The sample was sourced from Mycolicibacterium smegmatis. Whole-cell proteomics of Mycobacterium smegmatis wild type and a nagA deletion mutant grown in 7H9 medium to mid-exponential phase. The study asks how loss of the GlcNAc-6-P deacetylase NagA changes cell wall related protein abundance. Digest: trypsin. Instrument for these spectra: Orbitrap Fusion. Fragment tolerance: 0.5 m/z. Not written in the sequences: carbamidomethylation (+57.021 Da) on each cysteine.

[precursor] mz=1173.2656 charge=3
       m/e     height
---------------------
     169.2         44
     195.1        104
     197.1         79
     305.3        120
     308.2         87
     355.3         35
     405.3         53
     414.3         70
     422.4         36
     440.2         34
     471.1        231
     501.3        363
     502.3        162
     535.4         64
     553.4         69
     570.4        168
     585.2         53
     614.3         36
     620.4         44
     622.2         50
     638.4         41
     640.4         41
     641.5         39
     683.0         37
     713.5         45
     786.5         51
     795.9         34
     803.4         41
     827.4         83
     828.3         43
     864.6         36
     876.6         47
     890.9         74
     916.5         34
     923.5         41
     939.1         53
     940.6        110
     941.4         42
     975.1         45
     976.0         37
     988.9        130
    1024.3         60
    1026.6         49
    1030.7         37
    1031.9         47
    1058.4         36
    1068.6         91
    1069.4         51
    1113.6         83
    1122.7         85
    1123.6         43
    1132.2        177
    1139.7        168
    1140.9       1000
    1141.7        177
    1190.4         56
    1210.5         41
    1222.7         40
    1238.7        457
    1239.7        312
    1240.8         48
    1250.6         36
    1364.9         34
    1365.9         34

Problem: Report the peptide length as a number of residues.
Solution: Residue count: 33.

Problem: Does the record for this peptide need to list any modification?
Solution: No modifications to list.

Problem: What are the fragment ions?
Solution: 195.1 is b_2, 305.3 is y_3, 308.2 is b_3, 414.3 is b_7^2, 471.1 is b_4 or b_8^2, 501.3 is y_5, 502.3 is y_5+i, 570.4 is b_10^2, 585.2 is b_5, 638.4 is y_6, 683.0 is y_13^2, 795.9 is b_15^2, 827.4 is b_7, 828.3 is b_7+i, 864.6 is y_16^2, 940.6 is b_8, 1026.6 is y_10, 1068.6 is b_9 or b_20-18^2, 1113.6 is y_11, 1139.7 is b_10, 1140.9 is y_22^2, 1238.7 is b_11, 1239.7 is b_11+i, 1250.6 is y_12

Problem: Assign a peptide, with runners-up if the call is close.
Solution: {"HGIYNQNLQAVPPTGSISYINHSTSSIHPVASK": "99%"}

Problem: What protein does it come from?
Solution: Ribonucleoside-diphosphate reductase subunit alpha 1 (nrdE1, P0CG99), residues 584 to 616.

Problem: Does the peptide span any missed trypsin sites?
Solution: None.

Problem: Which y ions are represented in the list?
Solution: y3, y5, y6, y10, y11, y12, y13, y16 and y22.